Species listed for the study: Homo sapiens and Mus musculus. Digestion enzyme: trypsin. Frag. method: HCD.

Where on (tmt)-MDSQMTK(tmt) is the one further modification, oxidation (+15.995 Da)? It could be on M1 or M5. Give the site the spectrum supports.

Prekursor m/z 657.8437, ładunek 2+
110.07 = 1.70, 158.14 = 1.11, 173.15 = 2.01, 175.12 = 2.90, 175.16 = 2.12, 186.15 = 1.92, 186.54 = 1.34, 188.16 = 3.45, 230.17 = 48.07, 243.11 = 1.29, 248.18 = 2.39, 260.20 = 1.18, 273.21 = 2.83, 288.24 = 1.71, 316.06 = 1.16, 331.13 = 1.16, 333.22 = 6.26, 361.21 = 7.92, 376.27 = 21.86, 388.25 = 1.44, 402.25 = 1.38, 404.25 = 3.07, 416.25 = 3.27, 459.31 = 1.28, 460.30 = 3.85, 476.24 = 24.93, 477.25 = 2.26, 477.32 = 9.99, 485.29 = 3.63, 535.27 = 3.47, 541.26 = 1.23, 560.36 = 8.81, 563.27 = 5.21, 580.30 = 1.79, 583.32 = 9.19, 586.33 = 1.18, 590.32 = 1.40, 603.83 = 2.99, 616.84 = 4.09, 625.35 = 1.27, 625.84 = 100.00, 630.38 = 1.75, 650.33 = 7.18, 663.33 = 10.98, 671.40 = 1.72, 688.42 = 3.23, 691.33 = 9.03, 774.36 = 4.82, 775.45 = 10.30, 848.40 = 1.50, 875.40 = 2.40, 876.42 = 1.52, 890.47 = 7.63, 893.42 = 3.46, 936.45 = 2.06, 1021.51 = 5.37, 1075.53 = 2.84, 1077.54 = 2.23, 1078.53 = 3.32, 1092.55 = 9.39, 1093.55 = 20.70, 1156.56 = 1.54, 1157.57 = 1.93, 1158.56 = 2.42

Answer: M5 ((tmt)-MDSQM(ox)TK(tmt)). The modification must be on M5, not on M1, to fit b1 at 361.21, b2 at 476.24 and b4 at 691.33.

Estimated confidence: firm
Fragment assignments:
376.27: y1
477.32: y2
361.21: b1
476.24: b2
563.27: b3
691.33: b4
459.31: y2-H2O
460.30: y2-NH3
560.36: y3-CH4SO
688.42: y4-CH4SO
775.45: y5-CH4SO
890.47: y6-CH4SO
774.36: b5-CH4SO
333.22: a1
535.27: a3
663.33: a4
625.84: parent-CH4SO++
230.17: intact tag